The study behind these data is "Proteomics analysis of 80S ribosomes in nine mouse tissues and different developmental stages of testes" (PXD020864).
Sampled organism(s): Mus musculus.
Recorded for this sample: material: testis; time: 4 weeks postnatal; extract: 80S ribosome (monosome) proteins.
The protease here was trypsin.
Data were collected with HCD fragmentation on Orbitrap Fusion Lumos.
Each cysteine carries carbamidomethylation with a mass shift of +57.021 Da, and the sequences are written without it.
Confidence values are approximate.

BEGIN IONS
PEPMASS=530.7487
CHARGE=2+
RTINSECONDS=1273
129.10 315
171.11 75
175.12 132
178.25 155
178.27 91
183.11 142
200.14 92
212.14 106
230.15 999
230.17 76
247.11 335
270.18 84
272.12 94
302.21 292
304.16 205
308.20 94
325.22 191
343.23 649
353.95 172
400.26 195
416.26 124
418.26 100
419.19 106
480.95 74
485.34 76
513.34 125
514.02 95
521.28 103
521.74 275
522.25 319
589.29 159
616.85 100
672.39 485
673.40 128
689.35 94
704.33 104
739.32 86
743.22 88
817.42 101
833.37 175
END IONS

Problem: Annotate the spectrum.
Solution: 175.12 y1, 304.16 y2, 419.19 y3, 589.29 y5, 704.33 y6, 833.37 y7, 739.32 b7-H2O, 200.14 a2, 521.74 precursor-H2O 2+, 522.25 precursor-NH3 2+

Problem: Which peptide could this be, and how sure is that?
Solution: QVEDGLDER, probability 0.99

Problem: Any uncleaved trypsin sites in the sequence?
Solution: The peptide contains none.

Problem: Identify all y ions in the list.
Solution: y1, y2, y3, y5, y6 and y7.

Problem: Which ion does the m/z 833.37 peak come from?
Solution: The identity of the m/z 833.37 peak is y7: the last 7 residues (EDGLDER), charge 1+.

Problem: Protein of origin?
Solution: Plasma serine protease inhibitor (Serpina5, P70458), residues 275 to 283.